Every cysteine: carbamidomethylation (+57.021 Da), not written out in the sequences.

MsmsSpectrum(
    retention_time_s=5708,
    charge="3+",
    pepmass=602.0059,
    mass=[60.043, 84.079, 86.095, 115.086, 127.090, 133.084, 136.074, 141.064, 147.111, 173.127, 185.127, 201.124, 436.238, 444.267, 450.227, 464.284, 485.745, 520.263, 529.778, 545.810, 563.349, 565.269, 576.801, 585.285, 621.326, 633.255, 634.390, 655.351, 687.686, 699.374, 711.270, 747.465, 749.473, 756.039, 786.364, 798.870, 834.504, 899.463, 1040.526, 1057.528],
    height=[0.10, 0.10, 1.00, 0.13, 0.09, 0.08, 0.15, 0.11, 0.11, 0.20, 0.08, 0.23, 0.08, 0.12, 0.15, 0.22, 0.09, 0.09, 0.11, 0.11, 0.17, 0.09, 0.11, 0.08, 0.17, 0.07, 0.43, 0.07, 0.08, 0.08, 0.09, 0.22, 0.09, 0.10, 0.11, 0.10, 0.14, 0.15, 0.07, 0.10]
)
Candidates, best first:
- YTAHLAELASIAVGFIK - confident, 99%
Mods: none | Elemental formula: C85H134N20O23 | Calculated monoisotopic mass: 1802.9931 Da | Explained intensity: 73% | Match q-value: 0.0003 | Precursor neutral mass: 1802.996 Da
Peak assignments: 60.04 immonium S; 84.08 immonium K-NH3; 86.10 immonium L/I; 136.07 immonium Y; 147.11 y1; 173.13 int(SI-CO); 185.13 int(LA); 201.12 int(SI); 444.27 y9-H2O^2; 450.23 b8^2; 464.28 y4; 485.75 b9^2; 520.26 b10-H2O^2; 563.35 y5; 576.80 b11-H2O^2; 621.33 b12^2; 634.39 y6; 699.37 b14^2; 747.47 y7; 786.36 b7; 834.50 y8; 899.46 b8; 1057.53 b10

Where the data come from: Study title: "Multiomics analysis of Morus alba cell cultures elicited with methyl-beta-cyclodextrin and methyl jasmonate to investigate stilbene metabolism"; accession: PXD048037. The sample was prepared from Morus alba. Conditions of this sample: material: suspension culture cells; extract: total protein, phenol extraction, tryptic digest. Digestion enzyme: trypsin. Setup: 6550 iFunnel Q-TOF LC/MS, CID.